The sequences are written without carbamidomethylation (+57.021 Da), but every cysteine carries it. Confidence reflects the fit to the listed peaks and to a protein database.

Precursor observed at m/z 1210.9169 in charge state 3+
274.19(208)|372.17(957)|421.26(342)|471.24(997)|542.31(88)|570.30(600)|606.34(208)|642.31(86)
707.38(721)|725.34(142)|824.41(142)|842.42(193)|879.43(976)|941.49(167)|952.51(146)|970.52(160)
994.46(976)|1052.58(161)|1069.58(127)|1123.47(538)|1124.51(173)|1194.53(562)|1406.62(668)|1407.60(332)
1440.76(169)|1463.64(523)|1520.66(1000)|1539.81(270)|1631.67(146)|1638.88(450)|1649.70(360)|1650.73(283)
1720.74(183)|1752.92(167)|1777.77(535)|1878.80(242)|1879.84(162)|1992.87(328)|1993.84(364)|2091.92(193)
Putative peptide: GWQVVKPGTVATDTVVNTGAEGGPDAEN(+0.98)GDTGQFVR - 0.99
Modifications: deamidation on N28 | Chemical formula: C155H240N44O57 | Mass error: +1.5 ppm | Share of listed intensity explained: 79% | Source protein: Antigen 43 (flu, P39180) | Protein's organism: Escherichia coli
Annotation:
ion	m/z
y2	274.19
y3	421.26
y5	606.34
y6	707.38
y8	879.43
y9	994.46
y11	1194.53
y13	1406.62
y14	1463.64
y15	1520.66
y16	1649.70
y17	1720.74
y18	1777.77
y19	1878.80
y20	1992.87
y21	2091.92
b3	372.17
b4	471.24
b5	570.30
b10	1052.58
b14	1440.76
b15	1539.81
b16	1638.88
b17	1752.92
a5	542.31

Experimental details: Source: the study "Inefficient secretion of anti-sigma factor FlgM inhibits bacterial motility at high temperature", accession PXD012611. Origin (species): Escherichia coli. SLS lysis with heat and sonication, reduction, alkylation, trypsin digestion, C18 cleanup; pooled peptides split into 6 high-pH fractions for library; nanoLC C18 on Q Exactive Plus, DDA top10 for library, DIA 19 windows for samples. Experimental condition: run type: fraction series; material: cells; pool: peptides of all growth temperatures (37°C and 42°C); extract: high pH reversed-phase peptide fraction. The enzyme used for digestion was trypsin.